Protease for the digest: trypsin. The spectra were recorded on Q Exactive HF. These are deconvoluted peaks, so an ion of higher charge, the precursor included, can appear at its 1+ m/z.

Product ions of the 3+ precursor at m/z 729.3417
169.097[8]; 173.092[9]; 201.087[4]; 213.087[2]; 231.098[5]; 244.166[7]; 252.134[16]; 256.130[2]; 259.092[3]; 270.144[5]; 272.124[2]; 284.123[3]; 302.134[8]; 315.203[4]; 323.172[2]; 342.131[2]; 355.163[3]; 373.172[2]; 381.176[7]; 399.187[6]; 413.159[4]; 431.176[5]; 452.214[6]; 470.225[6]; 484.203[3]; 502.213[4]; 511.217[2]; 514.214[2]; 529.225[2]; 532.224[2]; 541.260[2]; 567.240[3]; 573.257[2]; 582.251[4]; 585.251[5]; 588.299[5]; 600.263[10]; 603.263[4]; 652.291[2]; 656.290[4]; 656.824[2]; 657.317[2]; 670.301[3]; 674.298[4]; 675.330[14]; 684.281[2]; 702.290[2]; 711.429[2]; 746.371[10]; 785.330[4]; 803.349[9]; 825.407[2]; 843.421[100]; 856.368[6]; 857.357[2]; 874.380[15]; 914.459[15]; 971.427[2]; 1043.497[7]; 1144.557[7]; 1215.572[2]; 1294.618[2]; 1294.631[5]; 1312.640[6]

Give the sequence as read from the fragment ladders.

Given a precursor m/z of 729.3417 and a charge of 3+, the neutral mass equals 2185.003 Da.

y-ion ladder, read starting at the C-terminus, from H2O plus a proton (19.018):
y2 244.166: +225.148 = a mass that would fit K + P
y3 315.203: +71.037 = A
y ion 588.299: +273.096 = a mass that would fit C(+57.02) + L/I, or S + W
y ion 675.330: +87.031 = S
y ion 746.371: +71.041 = A
y ion 843.421: +97.050 = P
y ion 914.459: +71.038 = A
y ion 1043.497: +129.038 = E
y ion 1144.557: +101.060 = T
y ion 1312.640: +168.083 = a mass that would fit A + P
End of the y ladder to MH+: 873.37 = an unresolved gap

The b-ion series, read from the N-terminus, with a start of 1.007 (one proton):
b2 173.092: +172.085 = a mass that would fit A + T
b3 302.134: +129.042 = E
b4 431.176: +129.042 = E
b5 532.224: +101.048 = T
b6 603.263: +71.039 = A
b7 674.298: +71.035 = A
b8 803.349: +129.051 = E
b9 874.380: +71.031 = A
b10 971.427: +97.047 = P

Across the two ladders, b 971.427 to the complement of y 1144.557: 71.03 = A

These singly charged ions give only part of the sequence: [172.085 Da]EETAAEAPATEAPAS[273.096 Da]A[225.148 Da].

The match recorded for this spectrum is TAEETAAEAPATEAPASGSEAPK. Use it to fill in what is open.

172.085 = TA (calculated 172.085)
273.096 = GSE (calculated 273.096)
225.148 = PK (calculated 225.148)
The whole peptide comes to 2185.002 Da, against 2185.003 measured.

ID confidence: 99%
Ion assignments: int(AP) = 169.097; b2 = 173.092; int(AE) = 201.087; int(ET-H2O) = 213.087; int(ET) = 231.098; y2 = 244.166; int(PAT-H2O) = 252.134; int(PAS) = 256.130; int(EE) = 259.092; int(PAT) = 270.144; int(AAE) = 272.124; b3-H2O = 284.123; b3 = 302.134; y3 = 315.203; int(ETAA) = 373.172; int(PATE) = 399.187; b4 = 431.176; int(PATEA) = 470.225; b5-H2O = 514.214; int(PASGSE) = 529.225; b5 = 532.224; b6-H2O = 585.251; y6 = 588.299; b6 = 603.263; b7-H2O = 656.290; y14²⁺ = 656.824; y7-H2O = 657.317; b7 = 674.298; y7 = 675.330; y8 = 746.371; b8-H2O = 785.330; b8 = 803.349; y9-H2O = 825.407; y9 = 843.421; b9-H2O = 856.368; b9 = 874.380; y10 = 914.459; b10 = 971.427; y11 = 1043.497; y12 = 1144.557; y13 = 1215.572; y14-H2O = 1294.631; y14 = 1312.640